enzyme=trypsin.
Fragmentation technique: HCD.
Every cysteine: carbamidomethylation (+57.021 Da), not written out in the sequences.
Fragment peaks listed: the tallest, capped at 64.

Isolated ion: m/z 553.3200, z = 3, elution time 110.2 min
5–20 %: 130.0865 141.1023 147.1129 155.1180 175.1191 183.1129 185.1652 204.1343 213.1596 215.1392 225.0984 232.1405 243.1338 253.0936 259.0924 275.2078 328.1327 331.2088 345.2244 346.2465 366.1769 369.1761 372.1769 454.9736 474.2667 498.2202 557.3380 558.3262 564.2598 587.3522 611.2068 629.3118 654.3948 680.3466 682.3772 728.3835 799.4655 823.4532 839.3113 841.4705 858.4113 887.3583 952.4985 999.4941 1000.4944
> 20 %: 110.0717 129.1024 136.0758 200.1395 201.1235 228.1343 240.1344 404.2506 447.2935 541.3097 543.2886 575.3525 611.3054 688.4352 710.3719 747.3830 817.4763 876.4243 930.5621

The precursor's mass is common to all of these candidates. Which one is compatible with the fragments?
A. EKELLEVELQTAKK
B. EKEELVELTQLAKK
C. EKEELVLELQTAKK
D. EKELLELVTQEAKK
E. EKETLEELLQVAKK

Final answer: C, EKEELVLELQTAKK. Number of matched b and y ions: 8 for A, 7 for B, 11 for C, 3 for D and 4 for E.

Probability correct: 0.99
Assigned peaks: 129.1024 y1-H2O, 817.4763 y7, 688.4352 y6, 930.5621 y8, 710.3719 b6-H2O, 447.2935 y4, 575.3525 y5, 611.3054 b5-H2O, 240.1344 b2-H2O, 147.1129 y1, 728.3835 b6, 558.3262 y5-NH3, 130.0865 y1-NH3, 629.3118 b5, 275.2078 y2, 372.1769 internal EEL, 498.2202 b4-H2O, 823.4532 b7-H2O, 799.4655 y7-H2O, 346.2465 y3, 557.3380 y5-H2O, 369.1761 b3-H2O, 952.4985 b8-H2O, 841.4705 b7